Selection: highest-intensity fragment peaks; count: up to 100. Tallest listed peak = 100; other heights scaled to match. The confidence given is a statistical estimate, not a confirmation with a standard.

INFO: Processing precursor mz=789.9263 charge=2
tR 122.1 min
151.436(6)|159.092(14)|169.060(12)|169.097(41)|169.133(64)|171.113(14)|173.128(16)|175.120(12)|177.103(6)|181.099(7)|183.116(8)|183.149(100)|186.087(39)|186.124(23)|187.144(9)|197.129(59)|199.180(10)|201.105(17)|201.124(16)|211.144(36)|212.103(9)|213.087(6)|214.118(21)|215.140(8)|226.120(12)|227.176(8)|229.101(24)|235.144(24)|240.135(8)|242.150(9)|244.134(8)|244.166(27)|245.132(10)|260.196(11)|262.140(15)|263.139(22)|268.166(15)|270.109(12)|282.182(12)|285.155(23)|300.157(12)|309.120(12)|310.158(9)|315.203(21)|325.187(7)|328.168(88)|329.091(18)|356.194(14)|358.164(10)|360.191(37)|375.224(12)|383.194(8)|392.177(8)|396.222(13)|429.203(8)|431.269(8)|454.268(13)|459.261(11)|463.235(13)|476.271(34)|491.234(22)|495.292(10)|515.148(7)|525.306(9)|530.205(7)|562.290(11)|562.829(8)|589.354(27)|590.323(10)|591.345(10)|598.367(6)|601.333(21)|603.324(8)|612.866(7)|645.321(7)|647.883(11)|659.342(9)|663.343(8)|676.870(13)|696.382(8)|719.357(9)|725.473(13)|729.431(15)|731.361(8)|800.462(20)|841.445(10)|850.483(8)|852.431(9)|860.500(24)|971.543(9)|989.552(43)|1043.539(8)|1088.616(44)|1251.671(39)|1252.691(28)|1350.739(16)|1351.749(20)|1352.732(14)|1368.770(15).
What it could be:
1. MPVYVEASILTLDK, 99%
Mods: none
Mass error: +0.4 ppm
Share of listed intensity explained: 30%
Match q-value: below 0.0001
Observed mass: 1577.838 Da
Labelled peaks:
ion	m/z
a2	201.11
b2	229.10
y2	262.14
int VEA	300.16
b3-H2O	310.16
b3	328.17
int PVY	360.19
y3	375.22
int PVYV	459.26
a4	463.24
y4	476.27
b4	491.23
y5	589.35
int PVYVEA	659.34
y8	860.50
y9-H2O	971.54
y9	989.55
y10	1088.62
y11	1251.67
y12	1350.74
y12 M+1	1351.75

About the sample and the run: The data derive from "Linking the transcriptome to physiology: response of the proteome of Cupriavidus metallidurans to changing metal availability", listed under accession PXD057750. Species: Cupriavidus metallidurans CH34. Sample details: medium: Tris-buffered mineral salt medium with sodium gluconate. Protease used: trypsin. The instrument in this experiment was Orbitrap Exploris 480; ions were fragmented by HCD.